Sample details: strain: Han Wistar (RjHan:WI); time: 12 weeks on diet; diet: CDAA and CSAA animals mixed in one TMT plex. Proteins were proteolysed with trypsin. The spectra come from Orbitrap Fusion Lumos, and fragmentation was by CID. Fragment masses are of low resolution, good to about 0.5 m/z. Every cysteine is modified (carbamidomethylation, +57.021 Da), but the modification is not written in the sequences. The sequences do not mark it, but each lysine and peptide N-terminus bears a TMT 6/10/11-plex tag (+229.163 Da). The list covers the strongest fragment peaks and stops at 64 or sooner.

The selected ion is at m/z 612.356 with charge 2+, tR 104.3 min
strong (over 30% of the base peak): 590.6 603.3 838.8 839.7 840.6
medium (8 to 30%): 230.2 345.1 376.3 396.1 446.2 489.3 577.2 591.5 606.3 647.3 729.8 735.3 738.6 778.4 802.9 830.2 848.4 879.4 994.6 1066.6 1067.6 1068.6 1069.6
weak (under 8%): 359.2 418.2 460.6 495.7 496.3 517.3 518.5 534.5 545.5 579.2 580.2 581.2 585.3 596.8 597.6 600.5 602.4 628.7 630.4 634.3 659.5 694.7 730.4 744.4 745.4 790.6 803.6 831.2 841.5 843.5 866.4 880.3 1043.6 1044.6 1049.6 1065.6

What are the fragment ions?
345.1 is b1+, 359.2 is y1-NH3+, 376.3 is y1+, 418.2 is a2+, 446.2 is b2+, 489.3 is y2+, 577.2 is b3+, 590.6 is y3+, 591.5 is y3+ isotope, 603.3 is parent-H2O++, 606.3 is a4+, 630.4 is y4-NH3+, 634.3 is b4+, 647.3 is y4+, 735.3 is b5+, 778.4 is y5+, 848.4 is b6+, 879.4 is y6+, 880.3 is y6+ isotope

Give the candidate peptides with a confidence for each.
DTMGTIK [0.99]